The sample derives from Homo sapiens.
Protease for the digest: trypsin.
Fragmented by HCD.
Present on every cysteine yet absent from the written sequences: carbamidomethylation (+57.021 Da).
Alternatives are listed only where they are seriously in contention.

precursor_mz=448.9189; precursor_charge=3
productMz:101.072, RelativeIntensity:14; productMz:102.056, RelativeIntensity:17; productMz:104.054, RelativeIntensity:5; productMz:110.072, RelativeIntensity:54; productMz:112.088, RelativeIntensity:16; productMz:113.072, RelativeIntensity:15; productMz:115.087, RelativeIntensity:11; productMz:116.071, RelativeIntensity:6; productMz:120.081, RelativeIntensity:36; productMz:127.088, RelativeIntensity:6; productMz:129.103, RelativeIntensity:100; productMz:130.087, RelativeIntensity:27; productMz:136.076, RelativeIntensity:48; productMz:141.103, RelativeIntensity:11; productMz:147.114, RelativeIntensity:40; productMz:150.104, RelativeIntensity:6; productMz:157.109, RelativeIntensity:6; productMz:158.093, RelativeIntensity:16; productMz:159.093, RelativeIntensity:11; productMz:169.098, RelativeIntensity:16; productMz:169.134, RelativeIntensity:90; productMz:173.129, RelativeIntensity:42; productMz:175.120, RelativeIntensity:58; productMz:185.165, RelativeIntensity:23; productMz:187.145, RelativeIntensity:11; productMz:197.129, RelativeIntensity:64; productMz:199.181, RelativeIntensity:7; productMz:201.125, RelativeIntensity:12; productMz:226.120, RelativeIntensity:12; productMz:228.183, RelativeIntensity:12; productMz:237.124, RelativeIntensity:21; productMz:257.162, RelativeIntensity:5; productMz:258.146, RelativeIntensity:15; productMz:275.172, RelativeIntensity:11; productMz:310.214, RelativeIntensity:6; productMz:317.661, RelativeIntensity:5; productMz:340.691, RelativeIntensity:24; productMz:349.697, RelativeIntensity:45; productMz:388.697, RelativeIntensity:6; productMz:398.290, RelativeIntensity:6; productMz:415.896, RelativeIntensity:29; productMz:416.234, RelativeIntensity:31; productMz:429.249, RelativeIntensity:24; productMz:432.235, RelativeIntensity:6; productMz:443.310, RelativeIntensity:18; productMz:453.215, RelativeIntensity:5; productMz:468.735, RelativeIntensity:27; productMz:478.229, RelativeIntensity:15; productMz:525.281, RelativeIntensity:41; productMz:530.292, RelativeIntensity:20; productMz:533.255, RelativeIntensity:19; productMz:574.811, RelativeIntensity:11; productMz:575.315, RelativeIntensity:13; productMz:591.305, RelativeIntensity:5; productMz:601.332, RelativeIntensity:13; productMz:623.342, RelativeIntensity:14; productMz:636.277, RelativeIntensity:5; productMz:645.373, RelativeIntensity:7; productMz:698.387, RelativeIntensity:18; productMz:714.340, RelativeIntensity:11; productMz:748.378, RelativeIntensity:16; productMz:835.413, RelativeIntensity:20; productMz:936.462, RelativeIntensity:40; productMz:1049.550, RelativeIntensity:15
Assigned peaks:
101.072  Imm-Q
102.056  Imm-E
129.103  y1-18
130.087  y1-17
147.114  y1
169.134  a2
197.129  b2
257.162  y2-18
258.146  y2-17
275.172  y2
310.214  int PVI
415.896  y11^3
416.234  y11^3+i
468.735  y8^2
525.281  y9^2
533.255  y4
574.811  y10^2
575.315  y10^2+i
591.305  b11-17^2
623.342  y11^2
748.378  y6
835.413  y7
936.462  y8
1049.550  y9
Plausible peptides:
- VPVITSSKEEQK (near certain)
Chemical formula: C58H101N15O21 | Theoretical neutral mass: 1343.7296 Da | Bonds covered: 9 of 11 | Protein: BTB/POZ domain-containing adapter for CUL3-mediated RhoA degradation protein 3 (KCTD10, Q9H3F6) | Species: Homo sapiens | Neutral mass: 1343.735 Da | Order taken from the database: S7-K8